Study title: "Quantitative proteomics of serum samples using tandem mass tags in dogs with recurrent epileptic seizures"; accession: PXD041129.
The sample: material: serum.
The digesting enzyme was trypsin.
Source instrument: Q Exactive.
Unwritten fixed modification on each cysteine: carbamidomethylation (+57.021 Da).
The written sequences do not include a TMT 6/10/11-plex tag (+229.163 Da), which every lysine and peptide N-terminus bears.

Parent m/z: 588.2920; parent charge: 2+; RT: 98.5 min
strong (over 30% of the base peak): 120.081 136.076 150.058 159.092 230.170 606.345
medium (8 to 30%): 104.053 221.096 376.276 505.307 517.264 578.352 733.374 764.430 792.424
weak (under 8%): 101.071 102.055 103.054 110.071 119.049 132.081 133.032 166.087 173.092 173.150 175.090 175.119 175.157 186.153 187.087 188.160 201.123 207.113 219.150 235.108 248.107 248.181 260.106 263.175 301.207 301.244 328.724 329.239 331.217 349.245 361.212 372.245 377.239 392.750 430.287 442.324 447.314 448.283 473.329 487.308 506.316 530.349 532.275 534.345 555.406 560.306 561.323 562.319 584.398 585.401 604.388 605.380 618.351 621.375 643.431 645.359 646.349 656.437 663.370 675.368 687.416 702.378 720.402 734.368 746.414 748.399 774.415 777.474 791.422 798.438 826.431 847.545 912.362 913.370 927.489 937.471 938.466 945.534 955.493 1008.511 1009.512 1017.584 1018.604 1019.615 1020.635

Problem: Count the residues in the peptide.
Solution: Peptide length = 8 residues.

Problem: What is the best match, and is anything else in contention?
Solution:
#1 FAGTWYAM (very high, 99%)

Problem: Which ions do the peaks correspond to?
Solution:
- imm(M), 104.053
- imm(F), 120.081
- imm(Y), 136.076
- y(1), 150.058
- imm(W), 159.092
- int YA-CO, 207.113
- y(2), 221.096
- cleaved tag, 230.170
- int YA, 235.108
- a(1), 349.245
- b(1), 377.239
- a(4), 578.352
- b(4), 606.345
- a(5), 764.430
- b(5)-H2O, 774.415
- b(5), 792.424
- a(6), 927.489
- b(6)-H2O, 937.471
- b(6), 955.493
- b(7)-H2O, 1008.511
- b(7)-H2O isotope, 1009.512

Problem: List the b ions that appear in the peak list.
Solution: b1, b4, b5 and b6.

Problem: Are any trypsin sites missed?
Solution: No, none.